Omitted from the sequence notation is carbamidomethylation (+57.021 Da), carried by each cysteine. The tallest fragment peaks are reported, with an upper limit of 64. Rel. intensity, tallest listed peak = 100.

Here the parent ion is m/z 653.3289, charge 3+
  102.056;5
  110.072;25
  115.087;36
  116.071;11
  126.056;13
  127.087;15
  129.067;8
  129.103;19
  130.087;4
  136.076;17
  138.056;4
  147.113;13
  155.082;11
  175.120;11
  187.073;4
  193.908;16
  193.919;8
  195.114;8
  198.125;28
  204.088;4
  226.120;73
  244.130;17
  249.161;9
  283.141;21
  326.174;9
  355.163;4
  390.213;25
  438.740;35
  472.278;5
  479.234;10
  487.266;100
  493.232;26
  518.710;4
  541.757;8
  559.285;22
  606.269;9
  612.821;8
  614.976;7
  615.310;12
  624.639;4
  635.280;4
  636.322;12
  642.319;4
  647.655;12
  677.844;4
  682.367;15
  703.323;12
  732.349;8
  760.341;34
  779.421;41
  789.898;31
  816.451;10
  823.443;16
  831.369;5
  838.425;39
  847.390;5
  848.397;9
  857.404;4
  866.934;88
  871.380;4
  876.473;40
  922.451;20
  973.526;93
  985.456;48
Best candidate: PQGPPQQ(+0.98)GGHPPPPQGRPQ 0.55 / PQGPPQ(+0.98)QGGHPPPPQGRPQ 0.45
The doubt is over which residue is modified.
Protein match: Salivary acidic proline-rich phosphoprotein 1/2 (PRH1, P02810)
Position in protein: 91-109
Taxon: Homo sapiens
Precursor neutral mass: 1956.965 Da
Annotation under the best match: y9++ at 487.266 | y9 at 973.526 | y17++ at 866.934 | b2 at 226.120 | b10 at 985.456 | y7 at 779.421 | y8 at 876.473 | y16++ at 838.425 | y8++ at 438.740 | y15++ at 789.898 | a2 at 198.125 | b10++ at 493.232 | immonium H at 110.072 | y7++ at 390.213 | y16+++ at 559.285 | b3 at 283.141 | y18-NH3++ at 922.451 | y2 at 244.130 | y6 at 682.367 | int. GP-CO at 127.087 | parent-NH3+++ at 647.655 | int. GP at 155.082 | int. PQQ(+0.98)GGH at 606.269 | b9 at 848.397 | int. PP at 195.114 | y12++ at 612.821 | y1-H2O at 129.067 | b11++ at 541.757 | b9-NH3 at 831.369 | int. Q(+0.98)G at 187.073 | int. PQQ(+0.98) at 355.163

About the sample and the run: In terms of species, the sample is from Homo sapiens. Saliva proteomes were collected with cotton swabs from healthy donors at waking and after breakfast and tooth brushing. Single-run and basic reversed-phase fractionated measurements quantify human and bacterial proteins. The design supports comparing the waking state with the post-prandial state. Sample conditions: material: saliva; clinical group: healthy; fraction: 5. Ions fragmented via HCD.